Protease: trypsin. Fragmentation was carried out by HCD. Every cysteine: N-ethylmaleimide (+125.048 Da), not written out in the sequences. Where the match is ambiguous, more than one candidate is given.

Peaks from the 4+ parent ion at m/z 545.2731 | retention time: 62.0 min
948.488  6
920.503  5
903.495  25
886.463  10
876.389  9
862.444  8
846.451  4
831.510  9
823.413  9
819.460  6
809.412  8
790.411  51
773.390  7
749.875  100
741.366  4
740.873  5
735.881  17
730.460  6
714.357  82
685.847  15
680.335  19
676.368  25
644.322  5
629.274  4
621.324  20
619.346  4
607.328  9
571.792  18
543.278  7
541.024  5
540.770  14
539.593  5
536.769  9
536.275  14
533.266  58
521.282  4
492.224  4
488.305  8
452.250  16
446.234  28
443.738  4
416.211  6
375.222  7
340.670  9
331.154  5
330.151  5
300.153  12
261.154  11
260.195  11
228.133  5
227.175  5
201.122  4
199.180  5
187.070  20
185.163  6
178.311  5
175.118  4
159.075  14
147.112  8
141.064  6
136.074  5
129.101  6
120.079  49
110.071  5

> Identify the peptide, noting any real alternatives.
* MRYPSLSIHGVEGAFSGQGGK, probability 99%

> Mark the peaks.
imm. H: 110.071
imm. F: 120.079
y1-H2O: 129.101
imm. Y: 136.074
y1: 147.112
internal EG-CO: 159.075
internal EG: 187.070
internal SL: 201.122
y3: 261.154
y7++: 340.670
y5: 446.234
y6: 533.266
parent-H2O++++: 540.770
parent-NH3++++: 541.024
b9++: 543.278
b10++: 571.792
b11++: 621.324
y7: 680.335
b12++: 685.847
b13++: 714.357
b14-H2O++: 740.873
b14-NH3++: 741.366
b14++: 749.875
b15++: 823.413
a8: 920.503
b8: 948.488